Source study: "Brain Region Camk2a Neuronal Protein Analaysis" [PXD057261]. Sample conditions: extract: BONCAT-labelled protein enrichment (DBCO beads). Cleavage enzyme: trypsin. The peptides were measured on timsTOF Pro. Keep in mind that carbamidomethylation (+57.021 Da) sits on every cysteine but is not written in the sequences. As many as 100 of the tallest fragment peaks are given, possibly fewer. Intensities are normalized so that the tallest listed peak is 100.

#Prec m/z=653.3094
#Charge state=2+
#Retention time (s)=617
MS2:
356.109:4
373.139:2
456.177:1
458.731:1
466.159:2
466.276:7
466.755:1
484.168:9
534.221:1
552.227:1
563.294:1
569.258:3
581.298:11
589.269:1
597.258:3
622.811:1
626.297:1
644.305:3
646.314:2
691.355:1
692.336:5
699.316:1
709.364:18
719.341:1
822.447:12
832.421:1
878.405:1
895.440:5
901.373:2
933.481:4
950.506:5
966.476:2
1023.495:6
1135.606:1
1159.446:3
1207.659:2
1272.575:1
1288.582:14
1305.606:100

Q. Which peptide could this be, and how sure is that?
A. [Gln->pyro-Glu]-QEDQLQDYRK - 99%

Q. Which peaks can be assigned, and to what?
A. 356.109 -> b3 | 466.159 -> b4-H2O | 466.276 -> y3 | 466.755 -> y7-H2O++ | 484.168 -> b4 | 563.294 -> y4-H2O | 569.258 -> a5 | 597.258 -> b5 | 644.305 -> precursor-H2O++ | 691.355 -> y5-H2O | 692.336 -> y5-NH3 | 709.364 -> y5 | 822.447 -> y6 | 933.481 -> y7-NH3 | 950.506 -> y7 | 1305.606 -> precursor

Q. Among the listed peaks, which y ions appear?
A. y3, y5, y6 and y7.

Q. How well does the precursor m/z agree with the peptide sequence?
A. Referenced to the computed m/z of 653.3071, the error is +3.5 ppm.